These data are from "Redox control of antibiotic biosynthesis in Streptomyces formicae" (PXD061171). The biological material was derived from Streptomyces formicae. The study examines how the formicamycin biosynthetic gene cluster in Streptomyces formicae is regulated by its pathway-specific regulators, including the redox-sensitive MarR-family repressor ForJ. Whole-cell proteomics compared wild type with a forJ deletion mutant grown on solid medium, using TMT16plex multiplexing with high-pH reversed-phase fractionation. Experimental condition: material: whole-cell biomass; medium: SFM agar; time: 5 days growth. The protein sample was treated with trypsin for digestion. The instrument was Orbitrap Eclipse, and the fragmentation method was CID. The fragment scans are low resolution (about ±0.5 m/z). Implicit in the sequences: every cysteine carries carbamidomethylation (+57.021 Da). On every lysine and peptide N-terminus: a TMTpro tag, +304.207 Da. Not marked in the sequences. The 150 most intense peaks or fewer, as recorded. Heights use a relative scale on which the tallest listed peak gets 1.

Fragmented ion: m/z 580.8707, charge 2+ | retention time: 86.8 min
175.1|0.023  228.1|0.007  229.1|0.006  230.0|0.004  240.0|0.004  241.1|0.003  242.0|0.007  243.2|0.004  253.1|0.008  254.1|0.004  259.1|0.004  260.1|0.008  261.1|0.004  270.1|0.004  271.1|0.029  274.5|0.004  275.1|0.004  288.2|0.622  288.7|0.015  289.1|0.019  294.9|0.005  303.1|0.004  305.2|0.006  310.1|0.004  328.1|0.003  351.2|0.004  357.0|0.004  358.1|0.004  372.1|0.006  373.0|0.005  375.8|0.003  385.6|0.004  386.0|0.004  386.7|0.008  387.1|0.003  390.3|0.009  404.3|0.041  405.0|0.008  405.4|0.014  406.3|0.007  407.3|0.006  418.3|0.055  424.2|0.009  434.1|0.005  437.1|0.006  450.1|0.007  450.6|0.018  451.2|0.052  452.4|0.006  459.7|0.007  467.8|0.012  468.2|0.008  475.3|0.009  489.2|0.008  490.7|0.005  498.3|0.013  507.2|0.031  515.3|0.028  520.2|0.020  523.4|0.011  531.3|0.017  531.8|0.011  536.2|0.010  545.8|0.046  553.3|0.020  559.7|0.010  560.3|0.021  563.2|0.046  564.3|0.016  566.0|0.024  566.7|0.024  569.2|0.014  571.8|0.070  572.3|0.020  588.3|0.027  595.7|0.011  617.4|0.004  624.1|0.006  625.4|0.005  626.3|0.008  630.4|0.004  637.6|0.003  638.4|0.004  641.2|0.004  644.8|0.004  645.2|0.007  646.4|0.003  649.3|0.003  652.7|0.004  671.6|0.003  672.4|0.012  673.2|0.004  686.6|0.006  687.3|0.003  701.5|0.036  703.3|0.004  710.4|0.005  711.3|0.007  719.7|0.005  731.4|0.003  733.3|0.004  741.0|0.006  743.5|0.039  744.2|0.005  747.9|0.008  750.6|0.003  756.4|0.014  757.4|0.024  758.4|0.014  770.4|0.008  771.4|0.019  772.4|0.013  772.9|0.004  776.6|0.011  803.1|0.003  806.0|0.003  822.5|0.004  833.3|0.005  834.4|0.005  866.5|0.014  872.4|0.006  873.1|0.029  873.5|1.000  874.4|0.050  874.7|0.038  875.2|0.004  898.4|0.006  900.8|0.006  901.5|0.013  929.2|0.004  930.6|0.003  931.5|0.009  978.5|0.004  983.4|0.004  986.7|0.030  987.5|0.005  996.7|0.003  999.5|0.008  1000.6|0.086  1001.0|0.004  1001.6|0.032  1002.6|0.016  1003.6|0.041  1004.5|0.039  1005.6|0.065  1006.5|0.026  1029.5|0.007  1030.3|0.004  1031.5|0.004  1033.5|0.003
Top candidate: LGLLGDLR
Posterior probability: 0.90
Other contenders: VLLQDLR [0.05]
Different peptides fit this precursor.
PTMs: only the fixed ones | Formula: C46[13C]7H94N12[15N]2O14 | Mass error: +1.6 ppm | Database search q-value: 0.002
Peaks accounted for (top candidate): 175.1 is y1 | 271.1 is y2-NH3 | 288.2 is y2 | 418.3 is b1 | 560.3 is a3 | 571.8 is parent-H2O 2+ | 588.3 is b3 | 701.5 is b4 | 743.5 is y7 | 873.5 is b6 | 874.4 is b6 iso1 | 986.7 is b7 | 987.5 is b7 iso1